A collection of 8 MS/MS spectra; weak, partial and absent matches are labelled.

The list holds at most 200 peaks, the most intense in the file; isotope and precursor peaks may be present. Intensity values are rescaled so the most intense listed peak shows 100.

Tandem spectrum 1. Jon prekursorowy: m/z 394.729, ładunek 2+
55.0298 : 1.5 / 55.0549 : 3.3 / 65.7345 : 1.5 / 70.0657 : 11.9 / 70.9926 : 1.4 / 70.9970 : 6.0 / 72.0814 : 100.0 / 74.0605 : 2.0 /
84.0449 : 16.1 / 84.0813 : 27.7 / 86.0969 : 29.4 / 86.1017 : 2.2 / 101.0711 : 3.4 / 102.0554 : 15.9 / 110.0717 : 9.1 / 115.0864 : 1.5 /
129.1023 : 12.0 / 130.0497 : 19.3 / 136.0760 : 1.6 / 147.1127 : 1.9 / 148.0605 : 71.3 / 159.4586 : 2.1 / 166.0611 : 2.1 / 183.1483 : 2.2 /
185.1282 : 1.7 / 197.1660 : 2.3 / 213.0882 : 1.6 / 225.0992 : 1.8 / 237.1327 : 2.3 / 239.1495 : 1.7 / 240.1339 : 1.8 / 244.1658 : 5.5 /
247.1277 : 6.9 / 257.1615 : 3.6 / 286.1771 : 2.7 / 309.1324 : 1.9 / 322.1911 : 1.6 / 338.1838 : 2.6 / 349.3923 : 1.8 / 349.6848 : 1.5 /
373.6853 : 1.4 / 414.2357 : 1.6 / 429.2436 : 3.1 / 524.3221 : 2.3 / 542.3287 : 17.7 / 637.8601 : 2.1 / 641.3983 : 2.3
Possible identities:
1. KQTALVE (high)
Backbone bonds with an ion: 4 of 6
Neutral mass: 787.443 Da
Matched peaks: 72.08 V immonium, 74.06 T immonium, 84.04 E-18 immonium, 84.08 K-17 immonium, 86.10 L/I immonium, 101.07 Q immonium, 102.06 E immonium, 130.05 y1-18, 148.06 y1, 185.13 internal-AL, 239.15 b2-18, 240.13 b2-17, 247.13 y2, 257.16 b2, 286.18 internal-TAL, 414.24 internal-QTAL, 429.24 b4, 524.32 b5-18, 542.33 b5, 641.40 b6

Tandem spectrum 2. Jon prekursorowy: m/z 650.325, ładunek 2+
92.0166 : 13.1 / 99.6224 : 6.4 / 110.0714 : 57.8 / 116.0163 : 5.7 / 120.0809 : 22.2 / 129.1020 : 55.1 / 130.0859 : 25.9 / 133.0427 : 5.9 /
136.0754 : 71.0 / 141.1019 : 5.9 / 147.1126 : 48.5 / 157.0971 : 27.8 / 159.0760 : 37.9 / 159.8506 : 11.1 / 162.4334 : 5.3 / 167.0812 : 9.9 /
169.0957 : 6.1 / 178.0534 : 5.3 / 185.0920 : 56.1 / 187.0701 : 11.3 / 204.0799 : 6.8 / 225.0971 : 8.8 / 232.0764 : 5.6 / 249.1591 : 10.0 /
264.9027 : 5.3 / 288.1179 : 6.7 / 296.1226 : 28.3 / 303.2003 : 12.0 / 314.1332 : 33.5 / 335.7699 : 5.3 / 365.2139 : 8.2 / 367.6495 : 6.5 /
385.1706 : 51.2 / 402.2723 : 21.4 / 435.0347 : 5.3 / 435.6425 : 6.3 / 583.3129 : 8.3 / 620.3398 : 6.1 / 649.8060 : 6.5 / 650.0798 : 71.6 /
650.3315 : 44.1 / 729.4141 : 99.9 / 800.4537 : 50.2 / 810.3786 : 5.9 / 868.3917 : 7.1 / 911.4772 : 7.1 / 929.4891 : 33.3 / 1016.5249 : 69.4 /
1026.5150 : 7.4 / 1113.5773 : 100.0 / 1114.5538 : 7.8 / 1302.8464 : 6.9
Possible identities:
1. DAPSEAPTEVGVK (very high)
Backbone bonds with an ion: 8 of 12
Source protein: Contactin-1 (CNTN1, Q12860)
Neutral mass: 1298.635 Da
Matched peaks: 129.10 y1-18, 130.09 y1-17, 141.10 internal-AP-28, 147.11 y1, 157.10 internal-VG, 159.08 a2, 167.08 internal-PS-18, 169.10 internal-AP, 185.09 internal-PS, 187.07 b2, 288.12 internal-SEA, 296.12 internal-PSE-18, 303.20 y3, 314.13 internal-PSE, 365.21 y7^2, 385.17 internal-APSE, 402.27 y4, 729.41 y7, 800.45 y8, 911.48 y9-18, 929.49 y9, 1016.52 y10, 1113.58 y11

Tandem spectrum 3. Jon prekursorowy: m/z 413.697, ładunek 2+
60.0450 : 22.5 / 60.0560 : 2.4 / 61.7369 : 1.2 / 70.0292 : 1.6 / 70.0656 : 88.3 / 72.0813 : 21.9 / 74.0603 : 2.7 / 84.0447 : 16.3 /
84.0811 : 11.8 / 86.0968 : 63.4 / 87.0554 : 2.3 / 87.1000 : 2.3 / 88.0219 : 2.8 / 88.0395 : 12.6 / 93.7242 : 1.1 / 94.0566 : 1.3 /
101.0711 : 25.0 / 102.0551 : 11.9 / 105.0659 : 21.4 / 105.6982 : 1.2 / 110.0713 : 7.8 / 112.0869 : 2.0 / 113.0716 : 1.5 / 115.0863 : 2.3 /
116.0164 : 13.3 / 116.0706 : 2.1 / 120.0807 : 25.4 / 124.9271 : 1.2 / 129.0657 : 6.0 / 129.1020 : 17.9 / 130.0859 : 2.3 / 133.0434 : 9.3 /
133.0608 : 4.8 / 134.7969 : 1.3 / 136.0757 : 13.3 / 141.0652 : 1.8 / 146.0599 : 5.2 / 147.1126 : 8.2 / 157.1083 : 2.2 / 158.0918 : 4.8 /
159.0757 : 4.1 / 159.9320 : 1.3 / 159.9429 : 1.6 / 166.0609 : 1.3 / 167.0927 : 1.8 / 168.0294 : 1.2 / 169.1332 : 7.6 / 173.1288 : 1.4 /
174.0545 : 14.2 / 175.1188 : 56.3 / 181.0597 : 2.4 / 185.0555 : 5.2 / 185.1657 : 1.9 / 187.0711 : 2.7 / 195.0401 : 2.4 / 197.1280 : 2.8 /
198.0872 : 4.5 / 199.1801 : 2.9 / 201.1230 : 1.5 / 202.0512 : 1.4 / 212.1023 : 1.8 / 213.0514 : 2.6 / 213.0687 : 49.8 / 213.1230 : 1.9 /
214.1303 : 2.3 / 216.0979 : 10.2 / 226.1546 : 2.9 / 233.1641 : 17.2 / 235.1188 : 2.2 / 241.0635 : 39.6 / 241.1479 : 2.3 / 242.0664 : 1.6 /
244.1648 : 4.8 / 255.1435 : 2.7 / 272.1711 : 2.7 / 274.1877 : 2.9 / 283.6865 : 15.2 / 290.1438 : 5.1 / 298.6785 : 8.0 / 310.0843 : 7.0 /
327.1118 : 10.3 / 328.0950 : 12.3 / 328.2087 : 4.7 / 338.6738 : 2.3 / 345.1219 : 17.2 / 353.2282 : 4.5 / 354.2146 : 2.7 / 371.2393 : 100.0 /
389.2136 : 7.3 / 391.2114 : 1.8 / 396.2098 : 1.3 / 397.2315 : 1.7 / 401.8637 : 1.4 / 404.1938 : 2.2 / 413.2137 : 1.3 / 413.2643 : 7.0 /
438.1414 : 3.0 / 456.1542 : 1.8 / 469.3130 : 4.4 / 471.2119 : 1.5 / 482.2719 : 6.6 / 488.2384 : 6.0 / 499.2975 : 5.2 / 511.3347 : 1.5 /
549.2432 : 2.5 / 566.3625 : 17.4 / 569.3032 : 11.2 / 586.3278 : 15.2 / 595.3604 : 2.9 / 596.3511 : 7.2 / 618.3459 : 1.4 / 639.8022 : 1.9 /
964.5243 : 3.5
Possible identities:
1. C(pyrocam)PSQPVR (moderate)
Neutral mass: 825.379 Da
Matched peaks: 60.05 S immonium, 70.07 P immonium, 72.08 V immonium, 84.04 Q-17 immonium, 101.07 Q immonium, 112.09 R-17 immonium, 116.02 a1, 157.11 y1-18, 158.09 y1-17, 169.13 internal-PV-28, 175.12 y1, 197.13 internal-PV, 198.09 internal-SQ-18, 213.07 a2, 216.10 internal-SQ, 241.06 b2, 242.07 b2 isotope, 274.19 y2, 310.08 b3-18, 328.10 b3, 353.23 y3-18, 354.21 y3-17, 371.24 y3, 438.14 b4-18, 456.15 b4, 482.27 y4-17, 499.30 y4, 569.30 y5-17, 586.33 y5

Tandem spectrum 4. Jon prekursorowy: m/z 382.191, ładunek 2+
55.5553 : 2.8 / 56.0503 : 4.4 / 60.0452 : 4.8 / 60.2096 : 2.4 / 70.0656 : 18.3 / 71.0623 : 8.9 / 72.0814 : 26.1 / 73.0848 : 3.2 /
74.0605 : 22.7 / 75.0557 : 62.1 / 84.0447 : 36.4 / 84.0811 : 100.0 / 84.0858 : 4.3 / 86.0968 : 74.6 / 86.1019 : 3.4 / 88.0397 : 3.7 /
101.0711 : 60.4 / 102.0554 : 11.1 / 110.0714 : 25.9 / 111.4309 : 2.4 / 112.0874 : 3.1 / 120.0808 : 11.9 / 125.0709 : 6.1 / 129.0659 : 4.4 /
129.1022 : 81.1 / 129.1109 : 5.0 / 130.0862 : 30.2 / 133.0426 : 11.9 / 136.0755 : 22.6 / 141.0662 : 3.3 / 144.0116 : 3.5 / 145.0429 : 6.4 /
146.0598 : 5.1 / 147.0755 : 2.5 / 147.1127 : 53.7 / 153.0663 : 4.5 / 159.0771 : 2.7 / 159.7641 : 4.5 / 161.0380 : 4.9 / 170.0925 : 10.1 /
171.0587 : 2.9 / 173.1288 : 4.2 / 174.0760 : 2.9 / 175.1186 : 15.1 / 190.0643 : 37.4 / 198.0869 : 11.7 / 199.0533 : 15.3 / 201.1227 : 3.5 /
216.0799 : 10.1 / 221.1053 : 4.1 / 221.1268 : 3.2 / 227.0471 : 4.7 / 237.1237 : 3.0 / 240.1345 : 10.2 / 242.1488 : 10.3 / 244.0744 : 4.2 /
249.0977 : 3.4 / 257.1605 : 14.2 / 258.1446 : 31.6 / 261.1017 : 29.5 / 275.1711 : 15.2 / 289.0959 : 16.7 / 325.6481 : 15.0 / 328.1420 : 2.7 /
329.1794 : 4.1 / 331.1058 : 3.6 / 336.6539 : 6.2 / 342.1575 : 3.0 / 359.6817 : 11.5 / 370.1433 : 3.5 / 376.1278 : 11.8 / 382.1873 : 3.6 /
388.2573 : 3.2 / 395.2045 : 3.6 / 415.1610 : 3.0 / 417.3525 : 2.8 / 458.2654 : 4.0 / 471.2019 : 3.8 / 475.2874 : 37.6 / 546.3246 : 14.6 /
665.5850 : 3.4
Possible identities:
1. C(cam)QSLAGK (high)
Backbone bonds with an ion: 4 of 6
Source protein: Dihydropteridine reductase (QDPR, P09417)
Neutral mass: 762.367 Da
Matched peaks: 60.05 S immonium, 84.04 Q-17 immonium, 84.08 K-17 immonium, 86.10 L/I immonium, 101.07 Q immonium, 129.10 y1-18, 130.09 y1-17, 133.04 a1, 147.11 y1, 242.15 internal-LAG, 257.16 y3-18, 258.14 y3-17, 261.10 a2, 275.17 y3, 289.10 b2, 329.18 internal-QSL, 376.13 b3, 388.26 y4, 458.27 y5-17, 471.20 b4-18, 475.29 y5

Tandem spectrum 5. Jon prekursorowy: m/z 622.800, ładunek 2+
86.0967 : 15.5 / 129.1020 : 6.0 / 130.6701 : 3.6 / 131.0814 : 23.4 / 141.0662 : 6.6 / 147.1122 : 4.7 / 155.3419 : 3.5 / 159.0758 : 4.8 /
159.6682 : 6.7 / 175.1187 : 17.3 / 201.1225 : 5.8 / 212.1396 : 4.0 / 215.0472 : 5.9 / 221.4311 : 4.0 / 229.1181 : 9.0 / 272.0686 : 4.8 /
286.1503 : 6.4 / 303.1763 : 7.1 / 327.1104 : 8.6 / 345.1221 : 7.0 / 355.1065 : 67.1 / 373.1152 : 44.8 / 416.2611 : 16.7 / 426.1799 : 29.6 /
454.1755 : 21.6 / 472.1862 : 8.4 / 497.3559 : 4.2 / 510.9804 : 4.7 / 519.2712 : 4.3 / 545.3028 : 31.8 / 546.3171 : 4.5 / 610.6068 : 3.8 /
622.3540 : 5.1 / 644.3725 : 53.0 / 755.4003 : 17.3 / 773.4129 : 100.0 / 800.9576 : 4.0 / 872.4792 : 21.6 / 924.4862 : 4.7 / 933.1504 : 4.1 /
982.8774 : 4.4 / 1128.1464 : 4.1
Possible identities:
1. C(pyrocam)AGTVEVEIQR (moderate)
Neutral mass: 1243.585 Da
Matched peaks: 86.10 L/I immonium, 131.08 internal-GT-28, 141.07 internal-GT-18, 159.08 internal-GT, 175.12 y1, 201.12 internal-TV, 215.05 b2, 229.12 internal-VE, 272.07 b3, 286.15 y2-17, 303.18 y2, 345.12 a4, 355.11 b4-18, 373.12 b4, 416.26 y3, 454.18 b5-18, 472.19 b5, 545.30 y4, 644.37 y5, 755.40 y6-18, 773.41 y6, 872.48 y7

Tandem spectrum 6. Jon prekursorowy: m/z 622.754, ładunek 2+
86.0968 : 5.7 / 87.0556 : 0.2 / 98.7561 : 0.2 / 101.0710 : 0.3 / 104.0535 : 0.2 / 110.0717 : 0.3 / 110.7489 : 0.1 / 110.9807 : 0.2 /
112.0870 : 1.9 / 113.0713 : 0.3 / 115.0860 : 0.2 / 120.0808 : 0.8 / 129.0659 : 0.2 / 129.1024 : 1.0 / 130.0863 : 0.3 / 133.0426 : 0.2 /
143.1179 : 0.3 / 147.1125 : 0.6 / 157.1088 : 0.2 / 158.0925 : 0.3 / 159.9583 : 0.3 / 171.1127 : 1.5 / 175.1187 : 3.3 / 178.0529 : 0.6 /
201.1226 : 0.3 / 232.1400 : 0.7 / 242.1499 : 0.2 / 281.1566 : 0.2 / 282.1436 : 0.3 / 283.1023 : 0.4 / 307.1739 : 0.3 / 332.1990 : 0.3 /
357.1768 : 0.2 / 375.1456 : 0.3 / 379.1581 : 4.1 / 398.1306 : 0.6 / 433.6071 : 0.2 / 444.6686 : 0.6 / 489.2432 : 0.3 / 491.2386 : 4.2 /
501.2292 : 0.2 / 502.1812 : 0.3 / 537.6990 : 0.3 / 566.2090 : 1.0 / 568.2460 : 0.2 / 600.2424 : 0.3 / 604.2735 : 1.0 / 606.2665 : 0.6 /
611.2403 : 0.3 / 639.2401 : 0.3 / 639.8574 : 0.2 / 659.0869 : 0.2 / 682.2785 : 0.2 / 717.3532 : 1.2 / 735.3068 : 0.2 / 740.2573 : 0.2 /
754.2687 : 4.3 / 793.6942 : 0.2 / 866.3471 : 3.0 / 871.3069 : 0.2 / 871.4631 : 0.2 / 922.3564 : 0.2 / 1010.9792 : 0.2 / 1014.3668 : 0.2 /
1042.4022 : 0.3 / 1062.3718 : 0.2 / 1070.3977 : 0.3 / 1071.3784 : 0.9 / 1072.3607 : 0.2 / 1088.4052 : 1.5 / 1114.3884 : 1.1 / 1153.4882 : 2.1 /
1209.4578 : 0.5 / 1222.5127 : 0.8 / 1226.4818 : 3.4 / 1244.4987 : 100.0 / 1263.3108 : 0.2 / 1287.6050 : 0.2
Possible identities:
1. LGADMEDVC(cam)GR with a sodium ion in place of a proton (+21.982 Da) (unlocalised) (high)
Source protein: Apolipoprotein E (APOE, P02649)
Neutral mass: 1243.493 Da
Matched peaks: 86.10 L/I immonium, 104.05 M immonium, 112.09 R-17 immonium, 133.04 C(cam) immonium, 143.12 a2, 157.11 y1-18, 158.09 y1-17, 171.11 b2, 175.12 y1, 232.14 y2, 242.15 b3, 375.15 y3-17, 379.16 b4, 491.24 y4, 502.18 y8^2, 537.70 y9^2, 566.21 y10^2, 606.27 y5, 639.24 b6, 735.31 y6, 754.27 b7, 866.35 y7, 1114.39 y10-17, 1244.50 prec

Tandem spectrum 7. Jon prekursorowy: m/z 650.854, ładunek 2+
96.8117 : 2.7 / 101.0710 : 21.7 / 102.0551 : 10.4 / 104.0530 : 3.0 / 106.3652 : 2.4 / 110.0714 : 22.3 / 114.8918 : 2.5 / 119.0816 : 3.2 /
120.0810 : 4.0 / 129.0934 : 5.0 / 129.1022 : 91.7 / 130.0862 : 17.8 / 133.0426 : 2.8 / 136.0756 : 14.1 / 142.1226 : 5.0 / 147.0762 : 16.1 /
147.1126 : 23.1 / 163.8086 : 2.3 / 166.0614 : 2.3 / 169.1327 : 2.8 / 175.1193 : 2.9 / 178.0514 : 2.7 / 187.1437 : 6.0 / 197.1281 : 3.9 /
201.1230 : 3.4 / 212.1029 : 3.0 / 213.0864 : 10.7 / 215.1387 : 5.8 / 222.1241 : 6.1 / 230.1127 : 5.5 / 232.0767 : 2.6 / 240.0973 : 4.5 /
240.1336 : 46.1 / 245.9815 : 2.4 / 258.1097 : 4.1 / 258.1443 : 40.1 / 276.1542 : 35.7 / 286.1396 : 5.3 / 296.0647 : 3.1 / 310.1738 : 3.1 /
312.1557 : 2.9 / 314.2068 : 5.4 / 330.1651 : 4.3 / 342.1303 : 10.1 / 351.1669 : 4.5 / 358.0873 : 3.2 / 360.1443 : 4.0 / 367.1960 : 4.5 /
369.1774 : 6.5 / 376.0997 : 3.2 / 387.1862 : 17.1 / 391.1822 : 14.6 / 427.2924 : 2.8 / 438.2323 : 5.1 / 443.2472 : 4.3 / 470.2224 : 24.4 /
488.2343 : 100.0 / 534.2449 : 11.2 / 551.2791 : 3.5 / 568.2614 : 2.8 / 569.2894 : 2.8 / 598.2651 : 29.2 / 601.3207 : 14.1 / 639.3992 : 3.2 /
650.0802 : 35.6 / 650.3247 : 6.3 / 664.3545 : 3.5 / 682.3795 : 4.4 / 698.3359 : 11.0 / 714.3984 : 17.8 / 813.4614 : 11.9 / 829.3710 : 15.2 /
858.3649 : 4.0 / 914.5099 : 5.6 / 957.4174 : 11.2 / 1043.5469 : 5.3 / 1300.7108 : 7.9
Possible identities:
1. EKETVIIPN(deam)EK (very high)
Backbone bonds with an ion: 9 of 10
Source protein: Mimecan (OGN, P20774)
Neutral mass: 1299.693 Da
Matched peaks: 102.06 a1, 129.10 y1-18, 130.09 y1-17, 147.11 y1, 201.12 internal-TV, 213.09 internal-PN(deam), 240.13 b2-18, 258.14 b2, 276.15 y2, 312.16 internal-ETV-18, 314.21 internal-TVI, 330.17 internal-ETV, 342.13 internal-PN(deam)E, 369.18 b3-18, 387.19 b3, 391.18 y3, 427.29 internal-TVII, 443.25 internal-ETVI, 470.22 b4-18, 488.23 b4, 569.29 b5-18, 601.32 y5, 682.38 b6-18, 714.40 y6, 813.46 b7, 914.51 y8, 1043.55 y9

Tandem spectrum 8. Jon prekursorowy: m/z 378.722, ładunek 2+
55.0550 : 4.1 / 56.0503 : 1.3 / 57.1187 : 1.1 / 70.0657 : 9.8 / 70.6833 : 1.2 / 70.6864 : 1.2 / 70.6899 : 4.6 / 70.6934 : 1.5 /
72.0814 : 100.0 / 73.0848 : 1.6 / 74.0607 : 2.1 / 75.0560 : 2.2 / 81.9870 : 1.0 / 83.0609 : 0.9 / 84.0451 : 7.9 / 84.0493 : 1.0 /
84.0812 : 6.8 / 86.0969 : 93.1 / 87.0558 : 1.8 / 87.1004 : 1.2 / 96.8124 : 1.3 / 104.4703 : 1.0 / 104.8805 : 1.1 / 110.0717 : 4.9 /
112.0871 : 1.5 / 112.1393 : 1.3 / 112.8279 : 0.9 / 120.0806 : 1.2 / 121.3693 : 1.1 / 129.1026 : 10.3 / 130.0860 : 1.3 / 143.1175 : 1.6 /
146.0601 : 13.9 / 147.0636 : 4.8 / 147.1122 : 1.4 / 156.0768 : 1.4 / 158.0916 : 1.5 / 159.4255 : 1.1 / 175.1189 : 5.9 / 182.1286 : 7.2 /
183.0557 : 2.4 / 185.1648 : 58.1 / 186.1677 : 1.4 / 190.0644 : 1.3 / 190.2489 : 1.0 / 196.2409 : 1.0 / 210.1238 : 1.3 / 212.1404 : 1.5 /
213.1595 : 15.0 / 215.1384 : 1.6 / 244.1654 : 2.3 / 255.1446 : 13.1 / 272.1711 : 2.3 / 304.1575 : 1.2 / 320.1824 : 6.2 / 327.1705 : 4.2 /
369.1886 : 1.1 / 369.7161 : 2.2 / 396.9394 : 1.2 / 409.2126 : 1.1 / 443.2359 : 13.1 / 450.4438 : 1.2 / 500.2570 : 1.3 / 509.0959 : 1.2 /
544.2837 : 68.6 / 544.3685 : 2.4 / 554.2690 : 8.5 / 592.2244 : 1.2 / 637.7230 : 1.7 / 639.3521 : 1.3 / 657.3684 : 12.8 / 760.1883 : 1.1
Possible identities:
1. VLTGNPR (very high)
Backbone bonds with an ion: 5 of 6
Source protein: Pigment epithelium-derived factor (SERPINF1, P36955)
Neutral mass: 755.429 Da
Matched peaks: 70.07 P immonium, 72.08 V immonium, 73.08 V immonium isotope, 74.06 T immonium, 86.10 L/I immonium, 87.06 N immonium, 87.10 L/I immonium isotope, 112.09 R-17 immonium, 158.09 y1-17, 175.12 y1, 185.16 a2, 186.17 a2 isotope, 213.16 b2, 215.14 internal-LT, 255.14 y2-17, 272.17 y2, 320.18 y6-18^2, 369.19 y3-17, 369.72 prec-18^2, 443.24 y4, 544.28 y5, 639.35 y6-18, 657.37 y6

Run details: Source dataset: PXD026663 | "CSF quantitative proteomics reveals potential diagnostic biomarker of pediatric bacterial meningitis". This one is from Homo sapiens. Label-free proteomics of cerebrospinal fluid from children with bacterial meningitis, viral meningitis and non-infected hospital controls. The aim is to find proteins that distinguish bacterial meningitis from the other groups as diagnostic biomarkers. For digestion, trypsin was used. The mass spectrometer was Q Exactive. Peaks come from MaxQuant's processed lists, in which most multiply charged fragments are given as 1+.